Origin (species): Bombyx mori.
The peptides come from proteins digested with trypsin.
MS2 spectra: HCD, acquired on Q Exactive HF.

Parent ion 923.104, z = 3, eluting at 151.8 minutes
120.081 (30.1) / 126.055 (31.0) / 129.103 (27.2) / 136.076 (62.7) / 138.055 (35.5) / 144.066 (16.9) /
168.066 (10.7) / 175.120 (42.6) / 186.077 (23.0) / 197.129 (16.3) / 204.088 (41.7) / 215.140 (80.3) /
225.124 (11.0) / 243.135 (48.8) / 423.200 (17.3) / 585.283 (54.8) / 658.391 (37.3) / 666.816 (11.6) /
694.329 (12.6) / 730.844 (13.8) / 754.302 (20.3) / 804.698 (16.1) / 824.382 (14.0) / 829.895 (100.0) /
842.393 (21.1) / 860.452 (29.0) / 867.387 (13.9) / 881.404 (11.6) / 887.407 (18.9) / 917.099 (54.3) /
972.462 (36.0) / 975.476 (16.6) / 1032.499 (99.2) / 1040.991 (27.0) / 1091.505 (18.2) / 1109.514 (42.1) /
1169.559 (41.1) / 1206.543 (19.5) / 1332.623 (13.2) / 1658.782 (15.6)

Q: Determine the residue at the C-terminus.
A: Arginine, symbol R.

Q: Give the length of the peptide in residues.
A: A total of 25 residues.

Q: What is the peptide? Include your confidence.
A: EIISDEHGIDPTGAYHGDSDLQLER (confident)

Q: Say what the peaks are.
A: 829.895 [y_15++] | 1032.499 [y_9+] | 215.140 [a_2+] | 136.076 [Imm-Y] | 585.283 [y_10++] | 917.099 [precursor-H2O+++] | 243.135 [b_2+] | 175.120 [y_1+] | 1109.514 [b_10+] | 1169.559 [y_10+] | 658.391 [y_5+] | 972.462 [y_18++] | 860.452 [y_7+] | 1040.991 [y_19++] | 842.393 [y_23+++] | 887.407 [y_16++] | 1091.505 [b_10-H2O+] | 423.200 [HGID internal] | 975.476 [y_8+] | 804.698 [y_22+++] | 1658.782 [y_15+] | 824.382 [b_7+] | 730.844 [y_13++] | 1332.623 [y_11+] | 666.816 [y_11++] | 881.404 [b_8+] | 225.124 [b_2-H2O+]